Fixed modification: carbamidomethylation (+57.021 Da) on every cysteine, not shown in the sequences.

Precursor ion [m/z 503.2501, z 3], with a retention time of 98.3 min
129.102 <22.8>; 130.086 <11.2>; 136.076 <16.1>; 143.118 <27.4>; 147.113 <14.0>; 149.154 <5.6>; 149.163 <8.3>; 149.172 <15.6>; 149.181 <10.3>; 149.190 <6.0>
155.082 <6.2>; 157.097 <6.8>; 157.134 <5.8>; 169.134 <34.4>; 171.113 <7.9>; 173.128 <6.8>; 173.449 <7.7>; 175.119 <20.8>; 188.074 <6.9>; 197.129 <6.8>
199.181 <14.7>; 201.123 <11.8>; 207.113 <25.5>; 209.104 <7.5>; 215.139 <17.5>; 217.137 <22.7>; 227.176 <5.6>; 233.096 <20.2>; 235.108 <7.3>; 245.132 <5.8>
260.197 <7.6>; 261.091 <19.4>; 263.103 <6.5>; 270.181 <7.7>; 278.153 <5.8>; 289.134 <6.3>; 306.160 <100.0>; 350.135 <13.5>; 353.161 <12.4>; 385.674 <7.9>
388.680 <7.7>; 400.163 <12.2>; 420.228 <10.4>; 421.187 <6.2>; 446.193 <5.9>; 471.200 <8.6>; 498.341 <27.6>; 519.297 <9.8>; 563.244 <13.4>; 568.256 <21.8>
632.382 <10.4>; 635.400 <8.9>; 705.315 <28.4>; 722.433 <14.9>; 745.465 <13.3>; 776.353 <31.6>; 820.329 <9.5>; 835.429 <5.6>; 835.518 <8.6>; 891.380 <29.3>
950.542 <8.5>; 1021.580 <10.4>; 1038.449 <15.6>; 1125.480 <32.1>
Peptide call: VGIISFDAHFDMR (0.99)
Error: -0.3 ppm
Intensity explained: 44%
Cleavages seen: 11 of 12
Order not fixed by the main ion series: V1-G2
What each peak is:
ion	m/z
a2	129.102
b2	157.097
y1	175.119
b3	270.181
y2-NH3	289.134
y2	306.160
internal SFD	350.135
y5 2+	353.161
y6 2+	388.680
internal HFD	400.163
y3	421.187
y7 2+	446.193
internal FDAH	471.200
y9 2+	563.244
y4	568.256
y5	705.315
y6	776.353
y7	891.380
y8	1038.449
y9	1125.480
Probably mixed in: LMELADLSHPLLR/3 at m/z 503.28, with b2 245.132, y4 498.341, y5 635.400, y6 722.433, y7 835.518, y8 950.542, y9 1021.580

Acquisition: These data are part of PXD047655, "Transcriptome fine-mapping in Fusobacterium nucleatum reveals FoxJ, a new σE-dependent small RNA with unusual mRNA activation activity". The sample under study is from Fusobacterium nucleatum subsp. nucleatum ATCC 23726. The sample: strain: ATCC 23726; material: cells; genome: NZ_CP028109.1. The proteins underwent trypsin digestion. Acquisition: HCD on Orbitrap Fusion.